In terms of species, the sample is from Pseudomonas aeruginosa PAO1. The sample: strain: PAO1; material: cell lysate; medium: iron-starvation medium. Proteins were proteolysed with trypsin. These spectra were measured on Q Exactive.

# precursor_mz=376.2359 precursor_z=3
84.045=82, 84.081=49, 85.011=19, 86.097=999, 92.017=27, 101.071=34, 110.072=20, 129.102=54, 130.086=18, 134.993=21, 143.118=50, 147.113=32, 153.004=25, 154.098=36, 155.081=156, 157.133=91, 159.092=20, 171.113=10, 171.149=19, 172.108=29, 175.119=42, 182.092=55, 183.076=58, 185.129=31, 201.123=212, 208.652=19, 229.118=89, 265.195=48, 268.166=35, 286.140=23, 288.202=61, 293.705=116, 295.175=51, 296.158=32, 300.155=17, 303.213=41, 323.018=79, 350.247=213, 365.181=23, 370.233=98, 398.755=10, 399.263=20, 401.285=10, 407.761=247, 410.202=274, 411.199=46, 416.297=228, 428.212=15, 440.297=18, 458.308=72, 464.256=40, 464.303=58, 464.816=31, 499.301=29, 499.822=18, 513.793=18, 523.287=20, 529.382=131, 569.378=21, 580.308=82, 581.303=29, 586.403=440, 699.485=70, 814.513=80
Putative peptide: QAIDLGLLRK
Match probability: 50%
Competing matches: QALDLGLLRK (prob. 50%)
I/L variants: identical fragment masses.
Observed mass: 1125.686 Da
Ion assignments (first sequence): immonium Q-NH3 (84.045), immonium K-NH3 (84.081), immonium L/I (86.097), a(1) (101.071), y(1)-H2O (129.102), y(1)-NH3 (130.086), int. LG-CO (143.118), y(1) (147.113), int. AI-CO (157.133), int. LG (171.113), a(2) (172.108), b(2)-H2O (182.092), b(2)-NH3 (183.076), int. AI (185.129), int. ID-CO (201.123), y(3)^2+ (208.652), int. ID (229.118), y(4)^2+ (265.195), int. DLG (286.140), y(5)^2+ (293.705), b(3)-H2O (295.175), b(3)-NH3 (296.158), int. AID (300.155), y(2) (303.213), y(6)^2+ (350.247), prec-H2O^3+ (370.233), y(7)-H2O^2+ (398.755), y(7)^2+ (407.761), b(4)-H2O (410.202), y(3) (416.297), b(4) (428.212), int. GLLR (440.297), y(8)^2+ (464.303), y(9)^2+ (499.822), b(5)-H2O (523.287), y(4) (529.382), y(5)-NH3 (569.378), b(6)-H2O (580.308), y(5) (586.403), y(6) (699.485), y(7) (814.513)